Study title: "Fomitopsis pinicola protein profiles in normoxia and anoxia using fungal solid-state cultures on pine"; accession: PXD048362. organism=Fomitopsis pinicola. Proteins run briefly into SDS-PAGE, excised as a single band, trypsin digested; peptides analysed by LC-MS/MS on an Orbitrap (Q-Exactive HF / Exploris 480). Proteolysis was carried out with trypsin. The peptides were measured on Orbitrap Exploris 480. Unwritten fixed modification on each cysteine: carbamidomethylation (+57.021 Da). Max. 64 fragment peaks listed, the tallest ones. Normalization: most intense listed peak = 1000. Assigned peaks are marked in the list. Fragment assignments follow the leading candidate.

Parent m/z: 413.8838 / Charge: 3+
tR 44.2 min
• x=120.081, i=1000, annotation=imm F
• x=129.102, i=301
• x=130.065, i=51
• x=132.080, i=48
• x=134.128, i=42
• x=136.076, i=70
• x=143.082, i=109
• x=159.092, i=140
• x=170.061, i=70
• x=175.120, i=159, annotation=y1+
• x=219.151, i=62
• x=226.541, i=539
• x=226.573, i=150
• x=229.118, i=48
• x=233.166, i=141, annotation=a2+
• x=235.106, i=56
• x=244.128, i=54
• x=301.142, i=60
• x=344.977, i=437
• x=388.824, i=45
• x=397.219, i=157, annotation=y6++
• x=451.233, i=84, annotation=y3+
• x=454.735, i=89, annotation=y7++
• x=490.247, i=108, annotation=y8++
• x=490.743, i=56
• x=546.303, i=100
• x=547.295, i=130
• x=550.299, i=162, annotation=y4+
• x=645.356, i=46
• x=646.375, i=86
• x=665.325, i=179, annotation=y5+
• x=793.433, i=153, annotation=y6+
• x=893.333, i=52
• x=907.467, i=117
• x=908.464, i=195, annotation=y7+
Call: FLADKDVFER
Assignment confidence: 99%
Formula: C57H86N14O17
Share of listed intensity explained: 46%
Measured neutral mass: 1238.630 Da